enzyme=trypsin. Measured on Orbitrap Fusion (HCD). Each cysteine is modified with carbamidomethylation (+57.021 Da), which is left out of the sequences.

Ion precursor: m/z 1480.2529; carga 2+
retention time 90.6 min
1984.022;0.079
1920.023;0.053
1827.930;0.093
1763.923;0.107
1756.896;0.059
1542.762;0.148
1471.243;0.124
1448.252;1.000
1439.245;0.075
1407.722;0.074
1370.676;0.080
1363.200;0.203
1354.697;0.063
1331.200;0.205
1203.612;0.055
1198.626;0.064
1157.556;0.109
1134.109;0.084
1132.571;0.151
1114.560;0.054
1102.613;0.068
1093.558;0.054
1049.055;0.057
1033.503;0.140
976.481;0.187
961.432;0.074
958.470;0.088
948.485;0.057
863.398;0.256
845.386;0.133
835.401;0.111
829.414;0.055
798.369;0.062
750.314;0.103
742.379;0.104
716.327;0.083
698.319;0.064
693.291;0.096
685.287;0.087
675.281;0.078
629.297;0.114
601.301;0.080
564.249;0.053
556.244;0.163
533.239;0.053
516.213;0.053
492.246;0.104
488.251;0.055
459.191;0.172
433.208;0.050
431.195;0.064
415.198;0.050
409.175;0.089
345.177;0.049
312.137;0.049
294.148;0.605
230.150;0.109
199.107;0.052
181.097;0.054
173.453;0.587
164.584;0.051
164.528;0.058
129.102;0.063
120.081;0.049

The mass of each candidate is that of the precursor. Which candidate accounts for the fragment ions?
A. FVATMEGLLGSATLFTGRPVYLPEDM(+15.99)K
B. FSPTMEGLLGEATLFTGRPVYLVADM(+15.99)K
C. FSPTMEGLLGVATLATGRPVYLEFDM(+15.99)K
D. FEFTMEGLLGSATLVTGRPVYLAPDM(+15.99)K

It's C: FSPTMEGLLGVATLATGRPVYLEFDM(+15.99)K.

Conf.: 0.99
Interpreted peaks: y2+ (294.148), y3+ (409.175), y4+ (556.244), y5+ (685.287), y6+ (798.369), y7+ (961.432), y9+ (1157.556), y11+ (1370.676), y13+ (1542.762), y15+ (1756.896), y16+ (1827.930), y18+ (1984.022), y19++ (1049.055), y21++ (1134.109), y22++ (1198.626), y25++ (1363.200), b4+ (433.208), b5+ (564.249), b6+ (693.291), b7+ (750.314), b8+ (863.398), b9+ (976.481), b10+ (1033.503), b11+ (1132.571), b12+ (1203.612), y1-H2O+ (129.102), y2-CH4SO+ (230.150), y3-CH4SO+ (345.177), y4-CH4SO+ (492.246), y9-CH4SO+ (1093.558), y12-CH4SO+ (1407.722), y16-CH4SO+ (1763.923), y18-CH4SO+ (1920.023), y25-CH4SO++ (1331.200), y25-NH3++ (1354.697), b4-H2O+ (415.198), b6-H2O+ (675.281), b8-H2O+ (845.386), b9-H2O+ (958.470), b11-H2O+ (1114.560), a8+ (835.401), a9+ (948.485), p-CH4SO++ (1448.252), p-H2O++ (1471.243), int(PT-H2O) (181.097), int(PT) (199.107), int(MEGL) (431.195), int(PTME) (459.191), int(PTMEG) (516.213), int(PTMEGL) (629.297), F immonium (120.081)